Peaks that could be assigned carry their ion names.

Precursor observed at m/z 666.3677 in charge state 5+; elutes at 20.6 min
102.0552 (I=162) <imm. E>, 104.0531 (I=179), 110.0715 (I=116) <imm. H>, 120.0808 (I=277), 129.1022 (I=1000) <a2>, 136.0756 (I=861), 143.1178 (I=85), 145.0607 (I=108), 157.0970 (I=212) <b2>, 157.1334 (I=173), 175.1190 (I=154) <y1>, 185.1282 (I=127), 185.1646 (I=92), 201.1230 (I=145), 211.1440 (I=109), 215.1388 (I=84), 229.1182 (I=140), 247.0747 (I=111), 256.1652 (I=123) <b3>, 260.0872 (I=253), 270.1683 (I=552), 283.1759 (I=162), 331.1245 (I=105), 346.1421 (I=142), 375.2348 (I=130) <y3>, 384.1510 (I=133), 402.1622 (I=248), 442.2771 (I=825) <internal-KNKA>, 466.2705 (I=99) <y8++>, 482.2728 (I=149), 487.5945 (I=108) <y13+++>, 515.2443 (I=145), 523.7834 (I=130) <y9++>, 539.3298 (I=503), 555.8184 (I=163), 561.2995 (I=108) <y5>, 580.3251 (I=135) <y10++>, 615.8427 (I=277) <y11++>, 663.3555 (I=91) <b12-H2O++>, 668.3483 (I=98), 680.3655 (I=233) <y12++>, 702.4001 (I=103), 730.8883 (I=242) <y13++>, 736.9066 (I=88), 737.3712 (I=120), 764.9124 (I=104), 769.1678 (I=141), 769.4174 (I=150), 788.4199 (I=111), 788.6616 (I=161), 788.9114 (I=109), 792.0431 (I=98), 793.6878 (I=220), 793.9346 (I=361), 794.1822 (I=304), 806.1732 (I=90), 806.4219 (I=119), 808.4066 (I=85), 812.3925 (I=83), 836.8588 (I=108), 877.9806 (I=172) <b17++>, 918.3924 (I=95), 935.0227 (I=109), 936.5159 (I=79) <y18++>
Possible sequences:
  GVVEVTHDLQKHLAGLGLTEAIDKNKADLSR - 0.90
Modified residues: none; Precursor error: +2.2 ppm; Explained intensity: 36%; Backbone bonds with an ion: 13 of 30; Measured neutral mass: 3326.802 Da

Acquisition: Species of origin: Homo sapiens. The proteins had been digested by trypsin. Fragmentation was carried out by HCD.